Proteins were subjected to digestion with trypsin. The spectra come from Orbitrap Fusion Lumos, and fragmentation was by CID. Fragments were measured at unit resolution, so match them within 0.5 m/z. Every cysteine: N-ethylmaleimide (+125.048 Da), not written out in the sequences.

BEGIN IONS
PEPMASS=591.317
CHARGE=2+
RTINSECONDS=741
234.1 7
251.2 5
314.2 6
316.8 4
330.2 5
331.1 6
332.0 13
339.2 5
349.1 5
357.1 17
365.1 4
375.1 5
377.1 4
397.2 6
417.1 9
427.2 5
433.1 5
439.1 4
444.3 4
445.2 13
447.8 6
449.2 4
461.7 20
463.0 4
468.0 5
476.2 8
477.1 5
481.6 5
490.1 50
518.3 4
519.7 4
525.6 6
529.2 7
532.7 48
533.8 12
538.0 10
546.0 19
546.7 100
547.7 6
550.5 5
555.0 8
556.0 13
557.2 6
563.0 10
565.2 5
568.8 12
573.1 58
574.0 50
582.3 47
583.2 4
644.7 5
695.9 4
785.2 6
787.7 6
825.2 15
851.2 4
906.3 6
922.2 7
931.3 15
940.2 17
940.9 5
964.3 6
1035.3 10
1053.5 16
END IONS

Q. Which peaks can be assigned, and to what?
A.
| m/z | ion |
|---|---|
| 468.0 | y5 |
| 825.2 | y9 |
| 940.2 | y10 +D |
| 1053.5 | y11 +I |
| 357.1 | b3 +KID |
| 785.2 | b8 |
| 490.1 | b10++ +HG |
| 546.7 | b11++ +I |
| 1035.3 | y11-H2O |
| 461.7 | b9++ or y10-H2O++ |

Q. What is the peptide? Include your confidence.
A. KIDGSVNAHGIA
Confidence: almost certain

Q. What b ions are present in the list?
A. b3, b8, b10 and b11.

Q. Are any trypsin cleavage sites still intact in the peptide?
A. After K1; 1 in total.

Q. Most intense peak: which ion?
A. That peak, m/z 546.7, is b11++: the first 11 residues (KIDGSVNAHGI), charge 2+.

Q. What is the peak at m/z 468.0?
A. The identity of the m/z 468.0 peak is y5: the last 5 residues (AHGIA), charge 1+.